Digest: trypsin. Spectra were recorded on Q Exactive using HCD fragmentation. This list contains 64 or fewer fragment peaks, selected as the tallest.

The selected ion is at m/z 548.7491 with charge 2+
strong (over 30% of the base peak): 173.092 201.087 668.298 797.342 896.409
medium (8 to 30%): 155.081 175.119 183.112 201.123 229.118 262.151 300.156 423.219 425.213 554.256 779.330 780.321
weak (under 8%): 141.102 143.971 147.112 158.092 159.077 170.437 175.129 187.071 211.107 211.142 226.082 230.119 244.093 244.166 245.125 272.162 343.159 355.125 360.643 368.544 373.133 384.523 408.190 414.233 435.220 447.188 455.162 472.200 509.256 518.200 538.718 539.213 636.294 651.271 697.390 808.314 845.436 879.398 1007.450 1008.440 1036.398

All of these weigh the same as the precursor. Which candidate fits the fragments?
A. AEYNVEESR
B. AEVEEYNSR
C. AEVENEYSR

Option C, AEVENEYSR.

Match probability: 99%
Peak labels: y(6) at 797.342, y(7) at 896.409, b(2) at 201.087, y(5) at 668.298, a(2) at 173.092, y(3) at 425.213, EV-CO internal at 201.123, y(6)-H2O at 779.330, EV internal at 229.118, y(6)-NH3 at 780.321, y(1) at 175.119, y(2) at 262.151, y(4) at 554.256, b(3) at 300.156, y(5)-NH3 at 651.271, ENE-H2O internal at 355.125, y(8)-H2O at 1007.450, EN internal at 244.093, y(2)-NH3 at 245.125, y(3)-NH3 at 408.190, EV-H2O internal at 211.107, a(3) at 272.162, EN-H2O internal at 226.082, EVEN internal at 472.200, VEN internal at 343.159, ENE internal at 373.133, y(1)-NH3 at 158.092